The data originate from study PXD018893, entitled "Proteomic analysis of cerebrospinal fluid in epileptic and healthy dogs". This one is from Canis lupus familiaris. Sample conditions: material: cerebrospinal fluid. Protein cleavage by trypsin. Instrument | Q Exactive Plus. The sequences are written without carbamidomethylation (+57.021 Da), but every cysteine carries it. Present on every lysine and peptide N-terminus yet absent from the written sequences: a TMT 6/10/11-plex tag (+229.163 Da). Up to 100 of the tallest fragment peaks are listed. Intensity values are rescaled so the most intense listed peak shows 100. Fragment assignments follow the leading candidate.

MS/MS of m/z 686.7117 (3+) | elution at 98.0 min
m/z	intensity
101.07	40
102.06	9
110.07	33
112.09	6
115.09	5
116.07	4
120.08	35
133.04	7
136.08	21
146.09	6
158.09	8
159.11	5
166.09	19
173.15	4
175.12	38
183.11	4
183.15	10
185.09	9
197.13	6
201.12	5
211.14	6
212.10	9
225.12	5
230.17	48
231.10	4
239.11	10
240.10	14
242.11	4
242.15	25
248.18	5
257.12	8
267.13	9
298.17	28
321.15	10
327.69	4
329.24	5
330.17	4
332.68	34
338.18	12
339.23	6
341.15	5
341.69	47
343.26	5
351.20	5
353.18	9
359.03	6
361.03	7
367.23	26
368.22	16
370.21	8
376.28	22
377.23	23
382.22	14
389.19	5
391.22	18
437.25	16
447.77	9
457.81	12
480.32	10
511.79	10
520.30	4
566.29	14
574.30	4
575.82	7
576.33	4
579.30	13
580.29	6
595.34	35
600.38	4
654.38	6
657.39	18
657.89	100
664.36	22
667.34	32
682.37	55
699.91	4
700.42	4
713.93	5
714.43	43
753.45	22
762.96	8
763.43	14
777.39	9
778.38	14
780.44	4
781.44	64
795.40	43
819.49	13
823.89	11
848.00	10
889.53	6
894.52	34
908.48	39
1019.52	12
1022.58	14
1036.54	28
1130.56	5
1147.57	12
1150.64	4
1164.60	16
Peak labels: {"immonium Q": 101.07, "immonium E": 102.06, "immonium H": 110.07, "immonium R-NH3": 112.09, "immonium Y": 136.08, "y1-NH3": 158.09, "y1": 175.12, "tag ion": 230.17, "int(TE)": 231.10, "int(LQ)": 242.15, "int(QQ)": 257.12, "b3^2+": 298.17, "y2-NH3": 321.15, "int(TEV)": 330.17, "b4-H2O^2+": 332.68, "y2": 338.18, "a1": 339.23, "b4^2+": 341.69, "b1": 367.23, "int(LQQ)": 370.21, "b5-H2O^2+": 382.22, "y6-H2O^2+": 389.19, "b5^2+": 391.22, "y3": 437.25, "b6^2+": 447.77, "b2": 480.32, "b7^2+": 511.79, "y4": 566.29, "b8^2+": 575.82, "b3": 595.34, "a4": 654.38, "b4-H2O": 664.36, "y5": 667.34, "b4": 682.37, "a5": 753.45, "b5-H2O": 763.43, "y6-H2O": 777.39, "y6-NH3": 778.38, "b5": 781.44, "y6": 795.40, "b6": 894.52, "y7": 908.48, "y8-NH3": 1019.52, "b7": 1022.58, "y8": 1036.54, "y9-NH3": 1147.57, "b8": 1150.64, "y9": 1164.60}
Possible peptides: {"HLDSVLQQLQTEVYR": "near certain"}
Chemical formula: C88[13C]4H149N24[15N]O28
Calculated mass: 2057.1108 Da
Precursor error: +1.2 ppm
Intensity explained: 64%
Bond coverage: 14 of 14
From protein: Insulin-like growth factor-binding protein 6 (IGFBP6, A0A8P0NSQ8)
Protein's organism: Canis lupus
Stretches of unproven order: none